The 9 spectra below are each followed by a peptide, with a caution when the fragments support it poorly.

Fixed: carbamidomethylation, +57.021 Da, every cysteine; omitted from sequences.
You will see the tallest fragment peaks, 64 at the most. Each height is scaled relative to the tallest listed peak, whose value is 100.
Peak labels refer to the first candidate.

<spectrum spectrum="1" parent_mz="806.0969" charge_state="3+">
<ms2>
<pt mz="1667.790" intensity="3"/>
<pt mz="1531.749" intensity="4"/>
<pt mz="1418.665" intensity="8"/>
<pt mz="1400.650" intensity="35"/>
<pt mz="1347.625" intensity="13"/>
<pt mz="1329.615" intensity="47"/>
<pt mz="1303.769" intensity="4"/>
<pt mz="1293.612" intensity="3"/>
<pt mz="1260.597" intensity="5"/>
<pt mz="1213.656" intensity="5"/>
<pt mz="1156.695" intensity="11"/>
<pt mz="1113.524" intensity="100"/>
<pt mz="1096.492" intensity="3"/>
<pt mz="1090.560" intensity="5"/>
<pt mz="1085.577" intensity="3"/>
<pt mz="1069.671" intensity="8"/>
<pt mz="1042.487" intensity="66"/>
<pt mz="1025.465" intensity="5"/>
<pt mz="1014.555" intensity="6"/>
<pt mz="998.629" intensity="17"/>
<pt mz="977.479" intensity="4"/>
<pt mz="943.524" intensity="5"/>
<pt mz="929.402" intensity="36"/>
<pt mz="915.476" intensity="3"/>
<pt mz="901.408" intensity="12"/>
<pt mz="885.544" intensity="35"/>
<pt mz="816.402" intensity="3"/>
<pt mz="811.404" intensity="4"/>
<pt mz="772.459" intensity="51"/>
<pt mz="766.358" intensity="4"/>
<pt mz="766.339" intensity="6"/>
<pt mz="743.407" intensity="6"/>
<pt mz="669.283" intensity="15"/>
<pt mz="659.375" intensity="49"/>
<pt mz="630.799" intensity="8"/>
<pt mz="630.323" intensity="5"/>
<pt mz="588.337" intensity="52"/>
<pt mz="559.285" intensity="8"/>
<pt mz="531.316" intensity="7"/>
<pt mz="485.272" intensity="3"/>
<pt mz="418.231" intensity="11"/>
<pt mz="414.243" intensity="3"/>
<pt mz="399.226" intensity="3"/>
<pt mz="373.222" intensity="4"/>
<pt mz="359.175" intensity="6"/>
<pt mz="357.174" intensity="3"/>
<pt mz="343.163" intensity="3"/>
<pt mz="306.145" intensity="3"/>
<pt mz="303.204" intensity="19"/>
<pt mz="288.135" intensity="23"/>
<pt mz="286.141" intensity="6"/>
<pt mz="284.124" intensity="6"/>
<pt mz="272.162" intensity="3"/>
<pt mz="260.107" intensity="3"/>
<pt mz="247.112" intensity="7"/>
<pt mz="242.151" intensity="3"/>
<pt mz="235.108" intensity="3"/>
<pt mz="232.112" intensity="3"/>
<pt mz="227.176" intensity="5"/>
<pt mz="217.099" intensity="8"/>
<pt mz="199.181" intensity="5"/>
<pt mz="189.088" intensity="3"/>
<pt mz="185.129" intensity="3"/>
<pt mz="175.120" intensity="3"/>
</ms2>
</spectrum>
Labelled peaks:
303.204 → y3
418.231 → y4
531.316 → y5
588.337 → y6
659.375 → y7
772.459 → y8
885.544 → y9
998.629 → y10
1069.671 → y11
1156.695 → y12
1303.769 → y13
284.124 → b3
669.283 → b7
766.339 → b8
929.402 → b9
1042.487 → b10
1113.524 → b11
1260.597 → b12
1347.625 → b13
1418.665 → b14
1531.749 → b15
1025.465 → b10-NH3
1096.492 → b11-NH3
1329.615 → b13-H2O
1400.650 → b14-H2O
901.408 → a9
185.129 → int(LA)
199.181 → int(LL-CO)
217.099 → int(FS-H2O)
227.176 → int(LL)
235.108 → int(FS)
242.151 → int(LAG)
272.162 → int(SAL)
286.141 → int(GLD)
288.135 → int(AFS-H2O)
306.145 → int(AFS)
343.163 → int(GLDG)
Putative peptide: APDPSSNPYLAFSALLLAGLDGVK, 0.98
Share of listed intensity explained: 86% | Precursor neutral mass: 2415.269 Da

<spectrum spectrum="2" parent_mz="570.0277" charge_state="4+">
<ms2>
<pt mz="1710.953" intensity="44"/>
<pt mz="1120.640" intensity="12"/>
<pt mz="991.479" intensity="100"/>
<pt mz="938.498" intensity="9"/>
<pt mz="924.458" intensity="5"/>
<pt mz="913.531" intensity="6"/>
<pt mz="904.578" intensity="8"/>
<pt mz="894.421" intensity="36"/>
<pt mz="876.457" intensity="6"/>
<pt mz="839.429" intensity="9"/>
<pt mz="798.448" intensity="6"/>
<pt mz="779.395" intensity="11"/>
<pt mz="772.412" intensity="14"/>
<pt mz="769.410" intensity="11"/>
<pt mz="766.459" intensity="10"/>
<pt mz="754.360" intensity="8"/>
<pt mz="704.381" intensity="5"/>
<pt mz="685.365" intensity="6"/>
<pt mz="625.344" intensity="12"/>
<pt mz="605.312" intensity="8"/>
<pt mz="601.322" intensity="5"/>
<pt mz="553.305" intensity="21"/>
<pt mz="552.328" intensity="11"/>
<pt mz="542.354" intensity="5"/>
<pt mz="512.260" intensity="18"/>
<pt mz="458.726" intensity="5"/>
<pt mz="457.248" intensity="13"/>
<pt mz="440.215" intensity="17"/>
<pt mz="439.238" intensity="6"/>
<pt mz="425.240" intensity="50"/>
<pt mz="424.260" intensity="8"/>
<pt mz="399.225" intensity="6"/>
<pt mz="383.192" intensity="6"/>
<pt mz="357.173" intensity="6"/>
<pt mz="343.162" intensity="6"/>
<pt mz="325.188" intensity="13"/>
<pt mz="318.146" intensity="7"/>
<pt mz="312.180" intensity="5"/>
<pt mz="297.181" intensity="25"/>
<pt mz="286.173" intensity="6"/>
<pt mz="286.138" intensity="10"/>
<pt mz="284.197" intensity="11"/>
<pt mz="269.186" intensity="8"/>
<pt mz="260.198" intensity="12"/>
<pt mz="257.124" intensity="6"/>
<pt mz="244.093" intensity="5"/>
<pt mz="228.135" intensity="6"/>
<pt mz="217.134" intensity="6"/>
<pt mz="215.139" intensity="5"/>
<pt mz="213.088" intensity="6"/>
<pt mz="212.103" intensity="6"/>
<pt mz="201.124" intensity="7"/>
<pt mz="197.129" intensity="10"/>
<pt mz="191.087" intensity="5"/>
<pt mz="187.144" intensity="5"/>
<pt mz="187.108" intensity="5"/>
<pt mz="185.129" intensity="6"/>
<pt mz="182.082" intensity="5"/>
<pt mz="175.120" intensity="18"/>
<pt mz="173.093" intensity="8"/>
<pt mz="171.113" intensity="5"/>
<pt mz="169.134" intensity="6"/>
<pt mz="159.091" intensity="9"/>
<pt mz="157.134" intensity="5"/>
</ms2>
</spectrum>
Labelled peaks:
260.198 → y2
754.360 → b7
924.458 → y9-H2O
Putative peptide: HPYAGDLVYTAFSGSHQDAIK, 0.50
Precursor neutral mass: 2276.082 Da

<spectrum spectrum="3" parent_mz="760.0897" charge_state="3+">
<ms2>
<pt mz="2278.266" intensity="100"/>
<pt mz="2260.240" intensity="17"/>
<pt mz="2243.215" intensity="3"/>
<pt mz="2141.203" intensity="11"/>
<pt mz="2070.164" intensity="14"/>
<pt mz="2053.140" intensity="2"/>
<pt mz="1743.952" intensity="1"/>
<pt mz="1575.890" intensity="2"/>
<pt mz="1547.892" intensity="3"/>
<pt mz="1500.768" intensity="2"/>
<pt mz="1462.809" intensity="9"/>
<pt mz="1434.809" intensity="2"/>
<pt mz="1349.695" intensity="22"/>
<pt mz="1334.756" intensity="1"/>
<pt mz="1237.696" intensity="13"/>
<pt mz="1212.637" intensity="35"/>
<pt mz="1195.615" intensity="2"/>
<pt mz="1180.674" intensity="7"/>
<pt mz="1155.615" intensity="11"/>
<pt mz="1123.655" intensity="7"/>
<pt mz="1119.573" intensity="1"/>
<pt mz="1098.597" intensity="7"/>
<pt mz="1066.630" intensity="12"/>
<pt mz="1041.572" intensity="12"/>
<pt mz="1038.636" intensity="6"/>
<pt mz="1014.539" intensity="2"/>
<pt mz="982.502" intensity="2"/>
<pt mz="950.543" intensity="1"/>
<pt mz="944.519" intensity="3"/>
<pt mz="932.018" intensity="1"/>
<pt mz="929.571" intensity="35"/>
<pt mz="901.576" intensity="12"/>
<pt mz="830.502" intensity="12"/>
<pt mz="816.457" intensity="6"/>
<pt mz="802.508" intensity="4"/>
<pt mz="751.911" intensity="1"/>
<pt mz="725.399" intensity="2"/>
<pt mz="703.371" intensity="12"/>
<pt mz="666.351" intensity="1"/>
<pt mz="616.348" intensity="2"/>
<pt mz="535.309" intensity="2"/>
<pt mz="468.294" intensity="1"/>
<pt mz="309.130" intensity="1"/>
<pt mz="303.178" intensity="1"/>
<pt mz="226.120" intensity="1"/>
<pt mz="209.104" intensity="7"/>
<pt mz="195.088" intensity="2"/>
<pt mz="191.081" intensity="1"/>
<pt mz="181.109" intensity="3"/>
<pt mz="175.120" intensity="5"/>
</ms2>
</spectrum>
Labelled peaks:
175.120 → y1
616.348 → y5
703.371 → y6
816.457 → y7
944.519 → y8
1041.572 → y9
1098.597 → y10
1155.615 → y11
1212.637 → y12
1349.695 → y13
1743.952 → y17
2070.164 → y20
2141.203 → y21
209.104 → b2
535.309 → b5
830.502 → b8
929.571 → b9
1066.630 → b10
1123.655 → b11
1180.674 → b12
1237.696 → b13
1334.756 → b14
1462.809 → b15
1575.890 → b16
1195.615 → y12-NH3
666.351 → y13-H2O^2
2053.140 → y20-NH3
181.109 → a2
802.508 → a8
901.576 → a9
1038.636 → a10
1434.809 → a15
1547.892 → a16
2278.266 → parent
195.088 → int(HG)
226.120 → int(PQ)
309.130 → int(HGGG)
Putative peptide: HAGLRPVVVHGGGPQISAQLER, 0.99
Share of listed intensity explained: 92% | Precursor neutral mass: 2277.247 Da

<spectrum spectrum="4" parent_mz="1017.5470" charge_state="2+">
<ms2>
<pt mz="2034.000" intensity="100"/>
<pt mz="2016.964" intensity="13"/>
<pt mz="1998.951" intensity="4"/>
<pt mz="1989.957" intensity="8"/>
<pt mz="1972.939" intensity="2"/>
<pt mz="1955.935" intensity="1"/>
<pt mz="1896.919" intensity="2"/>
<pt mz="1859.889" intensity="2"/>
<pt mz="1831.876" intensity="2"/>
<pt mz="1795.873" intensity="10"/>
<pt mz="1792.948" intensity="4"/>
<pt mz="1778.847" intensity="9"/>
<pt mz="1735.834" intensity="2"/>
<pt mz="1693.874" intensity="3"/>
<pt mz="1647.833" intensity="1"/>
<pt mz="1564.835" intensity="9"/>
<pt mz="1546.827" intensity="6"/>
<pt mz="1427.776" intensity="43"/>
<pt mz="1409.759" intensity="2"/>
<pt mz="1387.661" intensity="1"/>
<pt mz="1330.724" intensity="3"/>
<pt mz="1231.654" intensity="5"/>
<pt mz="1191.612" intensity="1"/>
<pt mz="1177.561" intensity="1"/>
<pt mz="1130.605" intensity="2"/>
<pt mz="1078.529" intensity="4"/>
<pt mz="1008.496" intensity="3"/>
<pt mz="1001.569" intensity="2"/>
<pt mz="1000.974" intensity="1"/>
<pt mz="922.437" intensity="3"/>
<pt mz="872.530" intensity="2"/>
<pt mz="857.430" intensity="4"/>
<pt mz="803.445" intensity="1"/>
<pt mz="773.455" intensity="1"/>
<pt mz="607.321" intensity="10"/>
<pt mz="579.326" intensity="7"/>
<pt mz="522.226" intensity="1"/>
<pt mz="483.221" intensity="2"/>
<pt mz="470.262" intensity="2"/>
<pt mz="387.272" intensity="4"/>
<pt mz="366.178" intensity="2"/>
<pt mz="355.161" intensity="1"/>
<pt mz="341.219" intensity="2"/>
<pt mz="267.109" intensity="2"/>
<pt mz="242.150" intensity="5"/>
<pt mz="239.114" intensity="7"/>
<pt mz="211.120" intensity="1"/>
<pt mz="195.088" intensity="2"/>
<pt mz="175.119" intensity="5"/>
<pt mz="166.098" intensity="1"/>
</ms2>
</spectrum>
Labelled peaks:
175.119 → y1
387.272 → y3
773.455 → y7
872.530 → y8
1001.569 → y9
1130.605 → y10
1231.654 → y11
1330.724 → y12
1427.776 → y13
1564.835 → y14
1693.874 → y15
1792.948 → y16
242.150 → b2
341.219 → b3
470.262 → b4
607.321 → b5
803.445 → b7
1647.833 → b15
1409.759 → y13-H2O
1546.827 → y14-H2O
579.326 → a5
366.178 → int(VEH)
Putative peptide: LQVEHPVTEEVTGLDLVR, 0.99
Share of listed intensity explained: 39% | Precursor neutral mass: 2033.079 Da

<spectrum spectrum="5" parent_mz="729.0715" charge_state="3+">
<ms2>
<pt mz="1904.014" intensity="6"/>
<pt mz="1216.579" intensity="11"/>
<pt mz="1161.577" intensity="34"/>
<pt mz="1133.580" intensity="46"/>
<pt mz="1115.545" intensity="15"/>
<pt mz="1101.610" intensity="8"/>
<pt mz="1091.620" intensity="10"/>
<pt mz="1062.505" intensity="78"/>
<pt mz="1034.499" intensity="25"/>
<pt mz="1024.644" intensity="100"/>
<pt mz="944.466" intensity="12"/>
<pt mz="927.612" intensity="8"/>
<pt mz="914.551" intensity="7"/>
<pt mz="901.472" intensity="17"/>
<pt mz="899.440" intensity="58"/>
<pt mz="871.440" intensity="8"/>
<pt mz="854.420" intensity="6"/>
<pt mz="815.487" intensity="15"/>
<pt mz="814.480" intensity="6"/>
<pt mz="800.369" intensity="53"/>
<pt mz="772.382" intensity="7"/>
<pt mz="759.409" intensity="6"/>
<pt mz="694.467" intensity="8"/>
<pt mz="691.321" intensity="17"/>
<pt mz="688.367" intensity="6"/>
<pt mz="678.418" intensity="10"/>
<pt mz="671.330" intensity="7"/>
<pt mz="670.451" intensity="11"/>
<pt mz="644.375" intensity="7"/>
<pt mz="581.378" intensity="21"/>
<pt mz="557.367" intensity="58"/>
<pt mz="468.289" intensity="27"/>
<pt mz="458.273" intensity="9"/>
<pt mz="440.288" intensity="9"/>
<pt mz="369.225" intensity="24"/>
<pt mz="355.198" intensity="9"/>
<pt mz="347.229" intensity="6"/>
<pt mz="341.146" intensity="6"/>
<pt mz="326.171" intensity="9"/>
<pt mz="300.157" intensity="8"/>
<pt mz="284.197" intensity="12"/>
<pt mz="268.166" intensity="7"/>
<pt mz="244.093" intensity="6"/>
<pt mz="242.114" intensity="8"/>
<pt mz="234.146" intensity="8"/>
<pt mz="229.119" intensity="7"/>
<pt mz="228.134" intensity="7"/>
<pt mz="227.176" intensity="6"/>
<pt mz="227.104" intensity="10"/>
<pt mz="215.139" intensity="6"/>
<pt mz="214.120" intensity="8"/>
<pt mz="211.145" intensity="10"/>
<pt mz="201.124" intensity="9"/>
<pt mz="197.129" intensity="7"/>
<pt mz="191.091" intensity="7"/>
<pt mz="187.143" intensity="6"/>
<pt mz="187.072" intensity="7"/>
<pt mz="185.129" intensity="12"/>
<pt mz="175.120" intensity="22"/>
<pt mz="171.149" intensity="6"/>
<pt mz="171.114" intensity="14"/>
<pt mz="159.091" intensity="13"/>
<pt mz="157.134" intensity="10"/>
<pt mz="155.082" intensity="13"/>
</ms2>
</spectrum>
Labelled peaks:
234.146 → y2
347.229 → y3
557.367 → y5
670.451 → y6
1024.644 → y10
671.330 → b5
800.369 → b6
899.440 → b7
1062.505 → b8
1161.577 → b9
772.382 → a6
871.440 → a7
1133.580 → a9
155.082 → int(PG)
197.129 → int(VP)
201.124 → int(SL)
211.145 → int(LP)
227.176 → int(LL)
229.119 → int(EV)
242.114 → int(PGS)
244.093 → int(NE)
355.198 → int(PGSL)
159.091 → Imm-W
Putative peptide: VRDWNEVYVPGSLLPIISK, 0.99
Share of listed intensity explained: 56% | Precursor neutral mass: 2184.193 Da

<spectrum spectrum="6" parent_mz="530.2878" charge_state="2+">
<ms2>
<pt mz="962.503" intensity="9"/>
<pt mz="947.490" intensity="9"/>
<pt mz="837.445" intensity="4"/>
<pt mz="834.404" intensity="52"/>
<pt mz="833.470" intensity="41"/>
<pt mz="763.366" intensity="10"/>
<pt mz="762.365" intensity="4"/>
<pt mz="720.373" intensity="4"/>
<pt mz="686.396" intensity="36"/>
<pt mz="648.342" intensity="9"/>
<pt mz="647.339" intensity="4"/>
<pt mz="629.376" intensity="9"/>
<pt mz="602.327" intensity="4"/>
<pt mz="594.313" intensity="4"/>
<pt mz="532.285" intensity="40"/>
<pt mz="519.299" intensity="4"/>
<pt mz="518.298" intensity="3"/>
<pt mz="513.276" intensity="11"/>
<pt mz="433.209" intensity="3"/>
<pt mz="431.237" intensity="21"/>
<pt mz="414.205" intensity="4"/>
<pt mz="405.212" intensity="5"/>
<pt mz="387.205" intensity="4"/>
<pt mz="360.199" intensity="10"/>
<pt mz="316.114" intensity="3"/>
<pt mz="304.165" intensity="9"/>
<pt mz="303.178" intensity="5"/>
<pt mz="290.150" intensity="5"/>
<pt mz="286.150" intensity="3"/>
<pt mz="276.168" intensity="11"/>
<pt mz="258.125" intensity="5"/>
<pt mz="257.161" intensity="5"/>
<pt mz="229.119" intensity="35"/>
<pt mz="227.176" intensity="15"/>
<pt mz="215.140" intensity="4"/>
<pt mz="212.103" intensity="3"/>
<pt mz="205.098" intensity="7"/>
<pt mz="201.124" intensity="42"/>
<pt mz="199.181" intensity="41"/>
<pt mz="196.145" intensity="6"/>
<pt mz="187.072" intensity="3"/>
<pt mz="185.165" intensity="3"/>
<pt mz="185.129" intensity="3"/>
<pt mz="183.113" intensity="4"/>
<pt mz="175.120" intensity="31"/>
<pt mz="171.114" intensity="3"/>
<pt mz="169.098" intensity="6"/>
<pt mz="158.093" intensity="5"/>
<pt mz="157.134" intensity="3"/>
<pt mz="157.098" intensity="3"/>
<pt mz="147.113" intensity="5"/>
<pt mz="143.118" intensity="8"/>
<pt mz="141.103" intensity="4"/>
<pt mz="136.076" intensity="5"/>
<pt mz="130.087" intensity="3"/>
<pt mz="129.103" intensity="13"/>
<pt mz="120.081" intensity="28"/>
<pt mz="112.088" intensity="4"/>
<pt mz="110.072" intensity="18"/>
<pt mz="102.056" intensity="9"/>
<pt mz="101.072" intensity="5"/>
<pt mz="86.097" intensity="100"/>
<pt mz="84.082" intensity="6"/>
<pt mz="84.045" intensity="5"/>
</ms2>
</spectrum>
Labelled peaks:
175.120 → y1
276.168 → y2
405.212 → y3
518.298 → y4
647.339 → y5
762.365 → y6
227.176 → b2
158.093 → y1-NH3
199.181 → a2
316.114 → int(ADE)
84.045 → Imm-E-H2O
86.097 → Imm-L/I
102.056 → Imm-E
112.088 → Imm-R-NH3
Putative peptide: LLADEIETR, 0.99
Share of listed intensity explained: 31% | Precursor neutral mass: 1058.561 Da

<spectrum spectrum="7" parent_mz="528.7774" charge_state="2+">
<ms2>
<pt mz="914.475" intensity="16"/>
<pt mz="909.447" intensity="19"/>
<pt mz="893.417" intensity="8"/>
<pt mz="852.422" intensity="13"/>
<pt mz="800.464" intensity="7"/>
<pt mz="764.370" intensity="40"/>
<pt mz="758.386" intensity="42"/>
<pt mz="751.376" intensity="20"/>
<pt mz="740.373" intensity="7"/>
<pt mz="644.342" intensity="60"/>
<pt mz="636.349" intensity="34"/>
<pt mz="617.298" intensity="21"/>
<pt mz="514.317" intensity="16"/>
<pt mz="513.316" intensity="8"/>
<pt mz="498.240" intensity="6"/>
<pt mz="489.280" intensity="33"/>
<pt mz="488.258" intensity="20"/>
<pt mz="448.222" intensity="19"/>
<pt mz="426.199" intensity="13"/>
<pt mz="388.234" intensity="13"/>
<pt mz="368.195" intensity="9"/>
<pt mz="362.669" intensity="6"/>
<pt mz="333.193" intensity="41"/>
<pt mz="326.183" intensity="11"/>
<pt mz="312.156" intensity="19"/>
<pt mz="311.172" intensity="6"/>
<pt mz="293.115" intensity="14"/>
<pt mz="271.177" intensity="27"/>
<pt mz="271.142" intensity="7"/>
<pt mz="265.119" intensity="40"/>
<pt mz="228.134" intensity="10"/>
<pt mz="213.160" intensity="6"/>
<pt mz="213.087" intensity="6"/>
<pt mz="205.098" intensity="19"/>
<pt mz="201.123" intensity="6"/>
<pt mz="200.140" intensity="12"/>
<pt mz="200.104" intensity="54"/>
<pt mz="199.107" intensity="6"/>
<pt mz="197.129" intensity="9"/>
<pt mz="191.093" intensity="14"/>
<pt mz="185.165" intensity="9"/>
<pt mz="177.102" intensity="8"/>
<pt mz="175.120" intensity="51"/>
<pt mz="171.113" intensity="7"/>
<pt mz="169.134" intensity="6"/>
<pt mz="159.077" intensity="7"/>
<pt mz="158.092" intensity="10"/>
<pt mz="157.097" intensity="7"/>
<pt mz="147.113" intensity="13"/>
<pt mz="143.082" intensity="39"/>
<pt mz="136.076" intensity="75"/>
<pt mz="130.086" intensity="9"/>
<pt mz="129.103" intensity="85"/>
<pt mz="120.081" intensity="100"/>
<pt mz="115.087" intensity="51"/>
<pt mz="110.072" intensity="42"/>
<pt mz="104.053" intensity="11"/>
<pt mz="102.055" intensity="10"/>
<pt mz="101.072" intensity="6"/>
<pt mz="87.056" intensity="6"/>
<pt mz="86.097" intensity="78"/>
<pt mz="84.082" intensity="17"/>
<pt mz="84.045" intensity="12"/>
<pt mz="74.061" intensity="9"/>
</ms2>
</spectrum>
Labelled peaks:
147.113 → y1
333.193 → y2
448.222 → y3
644.342 → y5
758.386 → y6
914.475 → y8
143.082 → b2
200.104 → b3
129.103 → y1-H2O
130.086 → y1-NH3
740.373 → y6-H2O
893.417 → b9-NH3
115.087 → a2
228.134 → int(AGV)
271.142 → int(GVN)
311.172 → int(VNP)
312.156 → int(PVD)
368.195 → int(GVNP)
426.199 → int(NPVD)
498.240 → int(PVDW)
84.082 → Imm-K-NH3
87.056 → Imm-N
Putative peptide: AAGVNPVDWK, 0.99
Share of listed intensity explained: 38% | Precursor neutral mass: 1055.540 Da

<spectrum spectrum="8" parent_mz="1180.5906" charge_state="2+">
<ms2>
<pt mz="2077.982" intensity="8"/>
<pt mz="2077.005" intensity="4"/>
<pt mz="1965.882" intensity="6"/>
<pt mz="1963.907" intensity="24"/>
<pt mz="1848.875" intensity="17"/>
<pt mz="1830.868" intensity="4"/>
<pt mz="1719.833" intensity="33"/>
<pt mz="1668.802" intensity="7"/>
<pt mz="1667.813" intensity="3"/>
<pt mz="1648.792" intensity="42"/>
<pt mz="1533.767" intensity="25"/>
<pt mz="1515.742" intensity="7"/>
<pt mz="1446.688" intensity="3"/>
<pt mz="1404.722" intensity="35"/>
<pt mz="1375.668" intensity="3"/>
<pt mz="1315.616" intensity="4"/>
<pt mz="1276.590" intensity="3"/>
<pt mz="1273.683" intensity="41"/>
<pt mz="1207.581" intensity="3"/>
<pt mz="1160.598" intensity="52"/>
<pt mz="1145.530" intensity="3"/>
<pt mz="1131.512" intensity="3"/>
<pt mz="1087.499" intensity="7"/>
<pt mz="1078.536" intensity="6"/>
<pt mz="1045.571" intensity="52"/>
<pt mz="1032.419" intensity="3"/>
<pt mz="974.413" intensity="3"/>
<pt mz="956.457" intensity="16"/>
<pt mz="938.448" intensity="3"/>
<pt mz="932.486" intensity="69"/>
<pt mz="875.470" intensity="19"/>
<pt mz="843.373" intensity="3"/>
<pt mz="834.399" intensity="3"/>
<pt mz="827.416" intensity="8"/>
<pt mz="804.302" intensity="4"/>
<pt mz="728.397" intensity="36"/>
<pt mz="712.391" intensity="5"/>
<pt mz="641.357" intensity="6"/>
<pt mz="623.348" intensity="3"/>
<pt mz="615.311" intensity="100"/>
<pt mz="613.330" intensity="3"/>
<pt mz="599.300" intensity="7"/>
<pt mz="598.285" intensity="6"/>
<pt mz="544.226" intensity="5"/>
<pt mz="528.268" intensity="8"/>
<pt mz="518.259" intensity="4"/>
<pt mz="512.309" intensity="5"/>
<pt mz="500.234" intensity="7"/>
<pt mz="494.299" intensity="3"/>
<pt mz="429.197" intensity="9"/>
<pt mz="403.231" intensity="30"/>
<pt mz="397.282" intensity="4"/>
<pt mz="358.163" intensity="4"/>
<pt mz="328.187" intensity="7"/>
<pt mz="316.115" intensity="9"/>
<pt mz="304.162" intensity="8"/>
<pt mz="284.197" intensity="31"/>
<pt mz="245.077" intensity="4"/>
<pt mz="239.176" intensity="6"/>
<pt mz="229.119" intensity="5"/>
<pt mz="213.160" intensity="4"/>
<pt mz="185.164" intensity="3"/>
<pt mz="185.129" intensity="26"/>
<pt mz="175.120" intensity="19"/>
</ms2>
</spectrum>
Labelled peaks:
175.120 → y1
304.162 → y2
403.231 → y3
518.259 → y4
615.311 → y5
728.397 → y6
875.470 → y7
932.486 → y8
1045.571 → y9
1160.598 → y10
1273.683 → y11
1404.722 → y12
1533.767 → y13
1648.792 → y14
1719.833 → y15
1848.875 → y16
1963.907 → y17
185.129 → b2
284.197 → b3
397.282 → b4
512.309 → b5
641.357 → b6
712.391 → b7
827.416 → b8
956.457 → b9
1087.499 → b10
1315.616 → b12
598.285 → y5-NH3
1830.868 → y16-H2O
494.299 → b5-H2O
623.348 → b6-H2O
938.448 → b9-H2O
185.164 → int(LV-CO)
213.160 → int(LV)
229.119 → int(LD)
245.077 → int(DE)
316.115 → int(DEA)
328.187 → int(VLD)
358.163 → int(LDE)
429.197 → int(LDEA)
Putative peptide: ALVLDEADEMLDLGFLPDVER, 0.99
Share of listed intensity explained: 88% | Precursor neutral mass: 2359.167 Da

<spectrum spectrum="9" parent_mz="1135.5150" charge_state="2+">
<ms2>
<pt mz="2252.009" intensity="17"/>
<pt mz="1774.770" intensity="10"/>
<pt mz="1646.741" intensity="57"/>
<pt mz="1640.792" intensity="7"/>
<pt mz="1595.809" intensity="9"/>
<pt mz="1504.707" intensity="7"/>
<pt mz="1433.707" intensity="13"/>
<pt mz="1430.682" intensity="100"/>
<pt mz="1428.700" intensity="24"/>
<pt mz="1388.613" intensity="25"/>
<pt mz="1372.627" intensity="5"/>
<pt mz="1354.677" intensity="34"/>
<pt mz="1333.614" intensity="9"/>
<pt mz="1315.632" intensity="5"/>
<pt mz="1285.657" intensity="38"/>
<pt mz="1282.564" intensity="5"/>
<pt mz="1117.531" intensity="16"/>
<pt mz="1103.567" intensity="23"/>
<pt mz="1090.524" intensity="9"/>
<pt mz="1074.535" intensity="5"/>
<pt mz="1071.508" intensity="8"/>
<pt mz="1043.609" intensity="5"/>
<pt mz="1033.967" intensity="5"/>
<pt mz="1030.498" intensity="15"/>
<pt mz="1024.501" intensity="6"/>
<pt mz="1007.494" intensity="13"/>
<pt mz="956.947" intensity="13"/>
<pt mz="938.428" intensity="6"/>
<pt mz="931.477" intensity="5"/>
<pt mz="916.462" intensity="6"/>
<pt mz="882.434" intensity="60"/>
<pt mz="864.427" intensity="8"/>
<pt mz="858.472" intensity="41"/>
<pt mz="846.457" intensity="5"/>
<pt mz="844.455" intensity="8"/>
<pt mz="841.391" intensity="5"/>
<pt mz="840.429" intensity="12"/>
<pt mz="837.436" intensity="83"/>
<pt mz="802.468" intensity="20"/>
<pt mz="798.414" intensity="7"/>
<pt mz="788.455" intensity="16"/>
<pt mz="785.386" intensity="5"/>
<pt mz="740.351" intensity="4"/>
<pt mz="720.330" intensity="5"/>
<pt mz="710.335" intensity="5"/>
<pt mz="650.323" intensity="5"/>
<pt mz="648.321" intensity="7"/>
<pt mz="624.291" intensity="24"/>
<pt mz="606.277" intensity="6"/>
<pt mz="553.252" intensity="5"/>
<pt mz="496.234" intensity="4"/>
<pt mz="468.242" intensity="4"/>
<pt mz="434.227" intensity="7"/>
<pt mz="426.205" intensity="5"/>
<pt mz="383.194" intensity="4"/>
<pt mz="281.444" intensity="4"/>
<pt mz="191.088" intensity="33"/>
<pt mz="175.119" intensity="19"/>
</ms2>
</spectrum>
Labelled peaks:
434.227 → y4
648.321 → y6
785.386 → y7
882.434 → y8
1090.524 → y10
1333.614 → y12
1646.741 → y15
496.234 → b4
553.252 → b5
624.291 → b6
1388.613 → b13
1033.967 → b19^2
864.427 → y8-H2O
606.277 → b6-H2O
Putative peptide: WATHGAPTDENAHPHVDTEGK, 0.99
Share of listed intensity explained: 25% | Precursor neutral mass: 2269.015 Da

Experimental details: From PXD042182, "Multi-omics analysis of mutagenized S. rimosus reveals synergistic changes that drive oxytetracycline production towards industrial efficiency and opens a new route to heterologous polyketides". The analysed material came from Streptomyces rimosus subsp. rimosus. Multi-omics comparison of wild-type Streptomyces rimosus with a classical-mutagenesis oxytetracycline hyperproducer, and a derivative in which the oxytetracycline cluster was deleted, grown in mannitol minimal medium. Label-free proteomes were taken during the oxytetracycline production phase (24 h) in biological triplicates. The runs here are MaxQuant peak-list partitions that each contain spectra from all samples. For digestion, trypsin was used. Analysis was carried out on Q Exactive HF. Peaks come from MaxQuant's processed lists, in which most multiply charged fragments are given as 1+.